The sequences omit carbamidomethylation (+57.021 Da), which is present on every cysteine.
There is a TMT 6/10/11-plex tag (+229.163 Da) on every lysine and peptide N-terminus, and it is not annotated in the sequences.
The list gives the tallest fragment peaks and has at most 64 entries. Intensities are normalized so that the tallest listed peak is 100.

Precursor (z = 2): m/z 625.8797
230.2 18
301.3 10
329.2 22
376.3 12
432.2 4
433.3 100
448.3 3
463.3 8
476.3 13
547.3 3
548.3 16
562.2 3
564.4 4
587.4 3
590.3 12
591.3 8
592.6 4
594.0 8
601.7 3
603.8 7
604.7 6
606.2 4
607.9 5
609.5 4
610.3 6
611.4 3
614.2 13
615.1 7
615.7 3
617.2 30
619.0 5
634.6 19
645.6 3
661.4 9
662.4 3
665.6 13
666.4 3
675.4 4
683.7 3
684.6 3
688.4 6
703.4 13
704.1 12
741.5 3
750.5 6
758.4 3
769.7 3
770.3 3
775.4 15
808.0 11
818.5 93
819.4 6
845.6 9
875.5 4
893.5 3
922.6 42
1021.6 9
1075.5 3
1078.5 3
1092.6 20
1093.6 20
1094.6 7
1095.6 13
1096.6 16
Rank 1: VFNLDGK
Conf.: 99%
Other candidates: nothing close
Formula: C52[13C]8H97N11[15N]2O15
Precursor mass error: +1.0 ppm
Matched intensity: 56%
Protein match: tRNA (guanine(37)-N(1))-methyltransferase (TRMT5, Q32P41)
Position in protein: 351-357
Protein's organism: Homo sapiens
Stretches of unproven order: none
Fragment ions: 376.3: y1, 433.3: y2, 548.3: y3, 661.4: y4, 775.4: y5, 922.6: y6, 329.2: b1, 476.3: b2, 590.3: b3, 703.4: b4, 818.5: b5, 875.5: b6, 758.4: y5-NH3, 301.3: a1, 448.3: a2, 617.2: prec-H2O²⁺, 662.4: y4 13C, 819.4: b5 13C

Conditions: This one is from Homo sapiens. Conditions of this sample: run type: fraction series; strain: Jurkat; material: cells; health: T-cell acute lymphoblastic leukemia cell line; time: 4 hours; tmt channels: vehicle (DMSO) x3, ALV1 1 µM, ALV2 1 µM; fraction: 6. Proteolysis was carried out with trypsin. Fragmentation was carried out by CID, with Orbitrap Fusion Lumos as the instrument. Low-resolution MS/MS; allow 0.5 m/z on fragment masses.